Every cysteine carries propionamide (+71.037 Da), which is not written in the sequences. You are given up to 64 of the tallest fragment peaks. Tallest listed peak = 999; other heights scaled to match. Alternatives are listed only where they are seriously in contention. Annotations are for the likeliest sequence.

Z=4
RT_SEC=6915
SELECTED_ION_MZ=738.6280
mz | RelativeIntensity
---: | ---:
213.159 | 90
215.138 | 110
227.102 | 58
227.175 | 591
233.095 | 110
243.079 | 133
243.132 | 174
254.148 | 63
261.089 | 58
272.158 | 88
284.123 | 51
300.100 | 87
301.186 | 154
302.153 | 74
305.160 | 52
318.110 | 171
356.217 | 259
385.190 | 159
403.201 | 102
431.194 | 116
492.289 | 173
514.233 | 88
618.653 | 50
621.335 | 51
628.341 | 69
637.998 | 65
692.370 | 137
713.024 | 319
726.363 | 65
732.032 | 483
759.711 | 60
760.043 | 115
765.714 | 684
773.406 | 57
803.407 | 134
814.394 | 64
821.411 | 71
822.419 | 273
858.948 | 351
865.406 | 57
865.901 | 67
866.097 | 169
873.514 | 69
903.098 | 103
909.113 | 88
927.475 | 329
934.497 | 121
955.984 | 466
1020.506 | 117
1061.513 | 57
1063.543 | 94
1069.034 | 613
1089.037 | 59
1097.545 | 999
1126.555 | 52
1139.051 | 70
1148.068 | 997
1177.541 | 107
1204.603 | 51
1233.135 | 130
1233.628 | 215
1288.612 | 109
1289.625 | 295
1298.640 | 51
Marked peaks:
int. IT: 215.138
int. PE: 227.102
b2: 227.175
int. EM-28: 233.095
int. EM-18: 243.079
int. LE: 243.132
int. GIT-18: 254.148
int. EM: 261.089
int. GIT: 272.158
int. GPE: 284.123
int. EMG-18: 300.100
int. MGI: 302.153
y2-17: 305.160
int. EMG: 318.110
b3: 356.217
int. MGIT: 403.201
int. LEMG: 431.194
y4: 492.289
y16(3+): 618.653
y5: 621.335
y6: 692.370
y19(3+): 713.024
y20(3+): 732.032
y21(3+): 765.714
y22(3+): 803.407
y7: 821.411
y23(3+): 822.419
y15(2+): 858.948
y24(3+): 866.097
y25(3+): 909.113
y16(2+): 927.475
y8: 934.497
y17(2+): 955.984
y18(2+): 1020.506
y9: 1063.543
y19(2+): 1069.034
y20-17(2+): 1089.037
y20(2+): 1097.545
y21(2+): 1148.068
y22(2+): 1204.603
y11: 1289.625
y24(2+): 1298.640
Peptide candidates:
1) ILEMGITGPEGHALSRPEELEAEAVFR (confidence 0.99)
Modifications: none
Molecular formula: C129H207N35O42S
Theoretical neutral mass: 2950.4859 Da
Precursor mass error: -1.0 ppm
Matched intensity: 82%
Backbone bonds with an ion: 18 of 26
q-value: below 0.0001
From protein: Dihydropyrimidinase-related protein 1 (CRMP1, Q14194)
Protein positions: 212-238

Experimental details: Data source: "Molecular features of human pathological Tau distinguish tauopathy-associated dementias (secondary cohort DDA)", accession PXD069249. organism=Homo sapiens. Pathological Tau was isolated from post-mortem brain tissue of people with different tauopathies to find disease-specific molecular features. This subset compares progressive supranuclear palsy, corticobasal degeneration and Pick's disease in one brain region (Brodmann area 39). Recorded for this sample: material: brain tissue, Brodmann area 39; extract: sarkosyl-insoluble fraction; clinical group: progressive supranuclear palsy. Cleaved with trypsin. The instrument in this experiment was Q Exactive HF; ions were fragmented by HCD.